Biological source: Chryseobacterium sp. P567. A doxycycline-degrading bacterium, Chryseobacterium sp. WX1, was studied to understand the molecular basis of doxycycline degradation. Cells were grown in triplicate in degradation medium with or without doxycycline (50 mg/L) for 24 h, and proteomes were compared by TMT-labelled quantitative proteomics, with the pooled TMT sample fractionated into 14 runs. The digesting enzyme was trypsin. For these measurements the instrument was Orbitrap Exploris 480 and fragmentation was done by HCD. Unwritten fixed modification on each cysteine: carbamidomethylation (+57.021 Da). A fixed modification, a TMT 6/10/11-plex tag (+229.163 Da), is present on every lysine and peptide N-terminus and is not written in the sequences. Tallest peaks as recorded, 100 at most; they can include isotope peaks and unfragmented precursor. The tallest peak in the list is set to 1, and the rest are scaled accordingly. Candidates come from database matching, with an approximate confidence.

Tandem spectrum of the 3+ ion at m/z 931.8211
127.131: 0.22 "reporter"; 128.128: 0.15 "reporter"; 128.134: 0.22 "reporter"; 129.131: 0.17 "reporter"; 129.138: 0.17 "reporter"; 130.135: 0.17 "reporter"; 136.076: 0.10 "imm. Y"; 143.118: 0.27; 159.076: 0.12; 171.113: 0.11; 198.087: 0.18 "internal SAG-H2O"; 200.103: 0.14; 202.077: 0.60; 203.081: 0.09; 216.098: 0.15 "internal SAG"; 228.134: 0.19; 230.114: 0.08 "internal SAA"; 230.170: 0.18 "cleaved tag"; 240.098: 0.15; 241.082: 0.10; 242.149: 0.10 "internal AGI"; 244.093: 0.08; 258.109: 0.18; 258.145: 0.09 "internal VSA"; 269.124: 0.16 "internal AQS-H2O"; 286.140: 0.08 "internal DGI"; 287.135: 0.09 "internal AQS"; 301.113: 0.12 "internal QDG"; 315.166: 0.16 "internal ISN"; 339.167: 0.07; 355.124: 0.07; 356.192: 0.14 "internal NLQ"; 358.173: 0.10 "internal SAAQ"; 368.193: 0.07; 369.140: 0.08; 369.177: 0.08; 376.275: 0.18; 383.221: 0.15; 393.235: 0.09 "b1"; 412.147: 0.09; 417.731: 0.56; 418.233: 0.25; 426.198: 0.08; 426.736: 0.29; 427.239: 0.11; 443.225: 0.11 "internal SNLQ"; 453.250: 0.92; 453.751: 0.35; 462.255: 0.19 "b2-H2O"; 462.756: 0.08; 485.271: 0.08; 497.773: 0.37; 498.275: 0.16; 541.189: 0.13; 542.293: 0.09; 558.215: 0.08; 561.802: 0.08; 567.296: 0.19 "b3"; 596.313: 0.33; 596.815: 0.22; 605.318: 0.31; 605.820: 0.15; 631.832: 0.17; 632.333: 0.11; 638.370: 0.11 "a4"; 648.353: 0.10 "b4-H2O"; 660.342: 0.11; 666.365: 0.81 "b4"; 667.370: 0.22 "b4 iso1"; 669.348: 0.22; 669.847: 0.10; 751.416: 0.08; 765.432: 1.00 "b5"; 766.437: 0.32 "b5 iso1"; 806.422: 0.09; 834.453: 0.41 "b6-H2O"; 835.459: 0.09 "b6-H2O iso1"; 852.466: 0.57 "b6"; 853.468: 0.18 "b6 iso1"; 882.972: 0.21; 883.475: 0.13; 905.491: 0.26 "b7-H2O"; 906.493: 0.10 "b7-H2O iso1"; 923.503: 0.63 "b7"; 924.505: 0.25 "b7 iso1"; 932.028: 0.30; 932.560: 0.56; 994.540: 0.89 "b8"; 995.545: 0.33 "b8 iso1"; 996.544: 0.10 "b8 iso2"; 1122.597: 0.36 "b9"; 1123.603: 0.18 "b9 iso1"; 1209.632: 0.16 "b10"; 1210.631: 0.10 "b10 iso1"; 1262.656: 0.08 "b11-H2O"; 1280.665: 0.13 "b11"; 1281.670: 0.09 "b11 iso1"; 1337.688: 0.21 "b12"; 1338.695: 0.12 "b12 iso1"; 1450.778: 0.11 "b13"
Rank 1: YSSVVSAAQSAGISNLQVQEQDGIL (99%)
Mods: only the fixed ones | Theoretical neutral mass: 2792.4395 Da | Precursor mass error: +0.7 ppm | Bond coverage: 12 of 24 | Termini: one end was not made by the enzyme | Order not fixed by the main ion series: S14-L25